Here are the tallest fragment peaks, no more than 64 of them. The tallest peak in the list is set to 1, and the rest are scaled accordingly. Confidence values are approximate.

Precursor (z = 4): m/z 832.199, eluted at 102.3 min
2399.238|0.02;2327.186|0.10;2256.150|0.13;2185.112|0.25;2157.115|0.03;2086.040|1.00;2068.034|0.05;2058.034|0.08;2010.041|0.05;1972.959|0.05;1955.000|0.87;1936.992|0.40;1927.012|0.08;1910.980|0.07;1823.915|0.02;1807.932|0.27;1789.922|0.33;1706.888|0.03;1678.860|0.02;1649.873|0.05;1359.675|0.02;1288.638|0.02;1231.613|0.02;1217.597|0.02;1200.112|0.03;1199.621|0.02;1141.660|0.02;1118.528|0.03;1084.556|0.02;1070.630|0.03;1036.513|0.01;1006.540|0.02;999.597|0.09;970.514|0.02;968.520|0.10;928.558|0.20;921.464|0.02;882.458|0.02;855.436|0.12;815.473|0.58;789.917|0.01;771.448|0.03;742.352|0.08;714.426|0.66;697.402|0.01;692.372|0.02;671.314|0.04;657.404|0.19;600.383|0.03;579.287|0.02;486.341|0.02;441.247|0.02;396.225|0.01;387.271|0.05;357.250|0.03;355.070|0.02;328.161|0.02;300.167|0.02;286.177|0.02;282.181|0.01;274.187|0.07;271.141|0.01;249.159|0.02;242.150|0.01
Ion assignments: 242.150 (int VAA), 249.159 (a2), 271.141 (int GNV), 274.187 (y2), 286.177 (int AIT), 328.161 (int GGNV), 387.271 (y3), 486.341 (y4), 600.383 (y5), 657.404 (y6), 671.314 (b6), 697.402 (y7-NH3), 714.426 (y7), 742.352 (b7), 789.917 (b14^2), 815.473 (y8), 855.436 (b8), 928.558 (y9), 968.520 (b9), 999.597 (y10), 1070.630 (y11), 1084.556 (b20-NH3^2), 1141.660 (y12), 1199.621 (b23^2), 1649.873 (b15), 1706.888 (b16), 1789.922 (b17-H2O), 1807.932 (b17), 1927.012 (a18), 1936.992 (b18-H2O), 1955.000 (b18), 2068.034 (b19-H2O), 2086.040 (b19), 2157.115 (a20), 2185.112 (b20), 2256.150 (b21), 2327.186 (b22)
Possible identities:
1. LYGAEHAIIPDRIEAGTFMVAAAITGGNVLVR (prob. 0.99)
PTMs: none
Chemical formula: C149H241N41O43S
Calculated monoisotopic mass: 3324.7653 Da
Bond coverage: 21 of 31
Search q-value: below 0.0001
Taxon: Priestia megaterium
Observed mass: 3324.767 Da
Residues whose order the peaks leave open: L1-H6, P10-E14, V31-R32

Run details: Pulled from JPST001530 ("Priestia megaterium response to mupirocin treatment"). Organism(s): Priestia megaterium NBRC 15308 = ATCC 14581. Conditions of this sample: strain: NBRC 15308 (ATCC 14581). The proteins underwent trypsin digestion. Tandem mass spectra were obtained on Q Exactive.